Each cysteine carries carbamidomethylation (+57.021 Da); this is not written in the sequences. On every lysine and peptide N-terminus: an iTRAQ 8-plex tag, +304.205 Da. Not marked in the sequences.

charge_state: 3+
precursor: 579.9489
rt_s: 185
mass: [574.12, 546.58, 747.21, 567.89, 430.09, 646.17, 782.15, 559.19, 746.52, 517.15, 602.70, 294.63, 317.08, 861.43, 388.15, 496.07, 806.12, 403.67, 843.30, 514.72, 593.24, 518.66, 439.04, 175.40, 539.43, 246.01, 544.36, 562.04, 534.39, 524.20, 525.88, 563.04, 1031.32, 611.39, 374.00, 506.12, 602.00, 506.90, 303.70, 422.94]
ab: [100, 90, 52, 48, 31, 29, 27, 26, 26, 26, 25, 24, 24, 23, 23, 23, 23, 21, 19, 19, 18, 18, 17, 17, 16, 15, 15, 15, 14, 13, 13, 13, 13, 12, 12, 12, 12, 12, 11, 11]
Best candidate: NNTGDANTEEAAAR (near certain)
Monoisotopic mass: 1736.8232 Da | Precursor error: +0.9 ppm | Explained intensity: 51% | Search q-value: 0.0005 | From protein: Mitochondrial outer membrane protein OM45 (OM45, P16547) | Position in protein: 205-218 | Observed mass: 1736.825 Da | Residues the ladder does not order: N1-G4, D5-A6
Ions assigned: y2 246.01, y3 317.08, y4 388.15, y5 517.15, y6 646.17, y7 747.21, y7 2+ 374.00, y8 861.43, y10 2+ 524.20, b7 2+ 496.07, b8 2+ 546.58, b9 2+ 611.39, b13 2+ 782.15, y8-H2O 843.30, precursor-H2O 3+ 574.12

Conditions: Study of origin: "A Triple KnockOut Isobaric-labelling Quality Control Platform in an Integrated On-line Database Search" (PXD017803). The sample is from Saccharomyces cerevisiae. The peptides come from proteins digested with trypsin. Fragmentation = CID. Fragment masses are of low resolution, good to about 0.5 m/z.